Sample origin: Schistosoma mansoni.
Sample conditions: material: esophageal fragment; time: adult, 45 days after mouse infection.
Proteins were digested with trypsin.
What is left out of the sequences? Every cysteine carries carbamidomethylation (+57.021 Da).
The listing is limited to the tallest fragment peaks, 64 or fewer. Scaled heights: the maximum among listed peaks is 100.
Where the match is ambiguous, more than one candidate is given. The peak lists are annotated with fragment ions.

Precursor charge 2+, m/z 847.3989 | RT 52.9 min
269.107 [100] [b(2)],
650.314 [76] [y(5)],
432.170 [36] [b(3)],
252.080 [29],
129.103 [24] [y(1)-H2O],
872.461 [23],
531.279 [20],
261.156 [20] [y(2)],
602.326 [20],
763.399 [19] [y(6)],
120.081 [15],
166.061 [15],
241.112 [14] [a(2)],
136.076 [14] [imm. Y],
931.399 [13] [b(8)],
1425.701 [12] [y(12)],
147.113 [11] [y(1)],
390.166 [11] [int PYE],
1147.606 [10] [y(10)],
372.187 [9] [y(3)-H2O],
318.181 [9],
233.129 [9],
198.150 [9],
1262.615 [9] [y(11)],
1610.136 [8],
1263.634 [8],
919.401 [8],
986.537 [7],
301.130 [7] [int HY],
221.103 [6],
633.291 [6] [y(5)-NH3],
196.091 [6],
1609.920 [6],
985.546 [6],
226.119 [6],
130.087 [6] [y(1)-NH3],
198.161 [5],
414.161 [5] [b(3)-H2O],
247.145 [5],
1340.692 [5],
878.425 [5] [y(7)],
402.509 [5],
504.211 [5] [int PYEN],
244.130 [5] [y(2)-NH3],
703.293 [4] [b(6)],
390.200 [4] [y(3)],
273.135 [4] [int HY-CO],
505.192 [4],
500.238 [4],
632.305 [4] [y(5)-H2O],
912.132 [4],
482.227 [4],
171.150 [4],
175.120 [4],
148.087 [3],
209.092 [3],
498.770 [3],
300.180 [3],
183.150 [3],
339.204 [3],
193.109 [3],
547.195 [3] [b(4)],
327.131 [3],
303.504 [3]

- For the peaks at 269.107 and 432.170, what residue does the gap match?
  They sit 163.063 apart, and that matches tyrosine (Y) (residue mass 163.063).

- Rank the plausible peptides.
  MHYN(+0.98)GVLDLPYENK, 99%

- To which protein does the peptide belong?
  Conserved plasma membrane protein (A0A5K4F9X3), residues 106 to 119.